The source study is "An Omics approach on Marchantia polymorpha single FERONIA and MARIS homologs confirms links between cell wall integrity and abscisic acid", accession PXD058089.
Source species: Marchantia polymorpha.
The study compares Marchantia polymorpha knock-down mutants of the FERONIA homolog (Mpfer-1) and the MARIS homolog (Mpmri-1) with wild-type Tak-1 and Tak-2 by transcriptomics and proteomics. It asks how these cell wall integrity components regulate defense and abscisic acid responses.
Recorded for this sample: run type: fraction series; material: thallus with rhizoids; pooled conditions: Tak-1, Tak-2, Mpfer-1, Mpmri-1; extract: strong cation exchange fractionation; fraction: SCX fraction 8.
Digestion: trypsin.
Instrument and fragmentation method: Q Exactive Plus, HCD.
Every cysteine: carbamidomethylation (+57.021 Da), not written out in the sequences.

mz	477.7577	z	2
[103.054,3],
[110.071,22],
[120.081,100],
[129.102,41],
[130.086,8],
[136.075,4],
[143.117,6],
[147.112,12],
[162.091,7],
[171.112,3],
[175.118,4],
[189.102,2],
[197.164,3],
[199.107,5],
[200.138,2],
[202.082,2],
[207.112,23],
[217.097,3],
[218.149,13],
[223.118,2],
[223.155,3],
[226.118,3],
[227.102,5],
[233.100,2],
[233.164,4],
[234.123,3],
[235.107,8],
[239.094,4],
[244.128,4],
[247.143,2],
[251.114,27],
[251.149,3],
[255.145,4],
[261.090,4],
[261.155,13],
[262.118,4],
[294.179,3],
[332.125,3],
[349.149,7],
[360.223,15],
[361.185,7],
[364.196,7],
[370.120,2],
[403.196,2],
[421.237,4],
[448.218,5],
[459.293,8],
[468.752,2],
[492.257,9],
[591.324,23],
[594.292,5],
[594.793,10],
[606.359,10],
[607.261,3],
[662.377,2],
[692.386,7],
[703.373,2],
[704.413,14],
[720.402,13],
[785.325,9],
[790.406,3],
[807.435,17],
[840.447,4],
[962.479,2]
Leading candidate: FSNFVVNK
Chance of being right: 0.99
Molecular formula: C45H67N11O12 | Backbone bonds with an ion: 7 of 7 | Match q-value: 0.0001 | Neutral mass: 953.501 Da
Peak annotations: 120.081 F immonium, 129.102 y1-H2O, 130.086 y1-NH3, 147.112 y1, 202.082 int. SN, 207.112 a2, 217.097 b2-H2O, 234.123 int. NF-CO, 235.107 b2, 244.128 y2-NH3, 247.143 int. FV, 261.155 y2, 262.118 int. NF, 332.125 b3-NH3, 349.149 b3, 360.223 y3, 361.185 int. NFV, 448.218 int. SNFV, 459.293 y4, 468.752 parent-H2O++, 606.359 y5, 703.373 y6-NH3, 720.402 y6, 790.406 y7-NH3, 807.435 y7